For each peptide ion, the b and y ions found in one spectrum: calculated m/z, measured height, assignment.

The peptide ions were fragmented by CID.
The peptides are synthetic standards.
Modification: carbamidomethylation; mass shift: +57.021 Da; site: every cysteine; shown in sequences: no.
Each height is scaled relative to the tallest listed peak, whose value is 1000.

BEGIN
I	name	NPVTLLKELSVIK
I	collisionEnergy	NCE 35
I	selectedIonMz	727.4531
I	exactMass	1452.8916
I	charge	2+
212.10 <29> = b2;
260.20 <150> = y2;
311.17 <220> = b3;
359.27 <74> = y3;
412.22 <117> = b4;
446.30 <307> = y4;
448.27 <13> = b8^2;
465.31 <7> = y8^2;
504.81 <12> = b9^2;
521.85 <58> = y9^2;
525.30 <147> = b5;
548.32 <39> = b10^2;
559.38 <262> = y5;
572.37 <146> = y10^2;
597.86 <33> = b11^2;
621.91 <472> = y11^2;
638.39 <379> = b6;
654.40 <45> = b12^2;
670.43 <585> = y12^2;
688.42 <631> = y6;
766.48 <65> = b7;
816.52 <817> = y7;
895.52 <225> = b8;
929.60 <725> = y8;
1008.61 <243> = b9;
1042.69 <501> = y9;
1095.64 <122> = b10;
1143.73 <1000> = y10;
1194.71 <321> = b11;
1242.80 <107> = y11;
1307.79 <183> = b12;
1339.86 <12> = y12
END

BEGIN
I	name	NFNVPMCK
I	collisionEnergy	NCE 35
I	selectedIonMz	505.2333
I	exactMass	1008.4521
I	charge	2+
147.11 <13> = y1;
262.12 <295> = b2;
307.14 <25> = y2;
374.68 <13> = y6^2;
376.16 <117> = b3;
438.18 <19> = y3;
448.21 <107> = y7^2;
475.23 <584> = b4;
535.24 <1000> = y4;
572.28 <6> = b5;
634.31 <191> = y5;
703.32 <11> = b6;
748.35 <670> = y6;
863.35 <74> = b7;
895.42 <7> = y7
END

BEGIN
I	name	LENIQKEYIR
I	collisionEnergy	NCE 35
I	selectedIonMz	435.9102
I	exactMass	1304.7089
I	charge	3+
175.12 <15> = y1;
226.14 <5> = y3^2;
243.13 <116> = b2;
288.20 <21> = y2;
290.66 <2> = y4^2;
354.71 <56> = y5^2;
357.18 <20> = b3;
363.71 <4> = b6^2;
418.73 <37> = y6^2;
428.23 <32> = b7^2;
451.27 <60> = y3;
470.26 <16> = b4;
475.28 <61> = y7^2;
509.76 <5> = b8^2;
532.30 <1000> = y8^2;
566.31 <1> = b9^2;
580.31 <52> = y4;
596.82 <377> = y9^2;
598.32 <65> = b5;
708.40 <9> = y5;
726.41 <6> = b6;
836.46 <6> = y6;
855.46 <3> = b7;
949.55 <1> = y7;
1018.52 <2> = b8
END

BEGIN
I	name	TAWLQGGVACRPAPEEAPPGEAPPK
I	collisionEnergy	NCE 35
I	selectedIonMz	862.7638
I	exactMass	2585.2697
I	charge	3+
244.17 <7> = y2;
271.15 <5> = y5^2;
299.66 <8> = y6^2;
341.22 <125> = y3;
348.19 <22> = y7^2;
359.17 <333> = b3;
396.72 <85> = y8^2;
412.26 <138> = y4;
432.23 <4> = y9^2;
472.26 <326> = b4;
496.76 <49> = y10^2;
541.30 <4> = y5;
561.28 <9> = y11^2;
600.31 <307> = b5;
600.80 <307> = b11^2;
609.80 <690> = y12^2;
645.32 <28> = y13^2;
657.34 <137> = b6;
693.85 <312> = y14^2;
695.37 <150> = y7;
714.36 <59> = b7;
771.90 <617> = y15^2;
792.43 <1000> = y8;
797.89 <182> = b15^2;
813.43 <470> = b8;
884.46 <180> = b9;
992.50 <203> = y10;
994.99 <847> = b19^2;
1023.50 <8> = b20^2;
1044.49 <135> = b10;
1121.55 <40> = y11;
1200.59 <214> = b11;
1207.60 <82> = y23^2;
1218.60 <425> = y12;
1220.59 <55> = b24^2;
1289.64 <21> = y13;
1368.68 <253> = b13;
1386.69 <114> = y14;
1594.78 <2> = b15;
1702.82 <2> = y16;
1794.86 <35> = b17
END